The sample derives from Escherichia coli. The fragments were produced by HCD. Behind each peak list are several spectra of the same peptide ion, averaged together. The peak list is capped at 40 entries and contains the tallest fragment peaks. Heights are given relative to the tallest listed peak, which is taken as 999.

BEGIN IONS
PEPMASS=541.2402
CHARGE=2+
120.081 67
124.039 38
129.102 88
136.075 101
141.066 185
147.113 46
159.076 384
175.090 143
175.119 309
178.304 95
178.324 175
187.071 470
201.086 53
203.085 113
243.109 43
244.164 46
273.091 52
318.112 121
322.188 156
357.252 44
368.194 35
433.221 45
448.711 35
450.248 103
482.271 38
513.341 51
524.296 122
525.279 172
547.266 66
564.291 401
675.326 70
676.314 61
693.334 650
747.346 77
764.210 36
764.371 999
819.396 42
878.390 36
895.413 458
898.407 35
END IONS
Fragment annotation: y1 = 175.119; y2 = 322.188; y3 = 450.248; y4 = 564.291; y5 = 693.334; y6 = 764.371; y7 = 895.413; b2 = 187.071; b3 = 318.112; y3-NH3 = 433.221; y4-NH3 = 547.266; y5-H2O = 675.326; y5-NH3 = 676.314; y6-NH3 = 747.346; y7-NH3 = 878.390; a2 = 159.076; int(MA-CO) = 175.090; int(AE) = 201.086; int(MA) = 203.085; int(NQ) = 243.109; imm F = 120.081
Peptide: GEMAENQFR [0.99]
PTMs: none | Formula: C44H68N14O16S | Intensity explained: 77% | Bond coverage: 7 of 8 | From protein: DNA-directed RNA polymerase subunit beta (rpoB, P0A8V2) | Residues: 457-465 | Taxon: Escherichia coli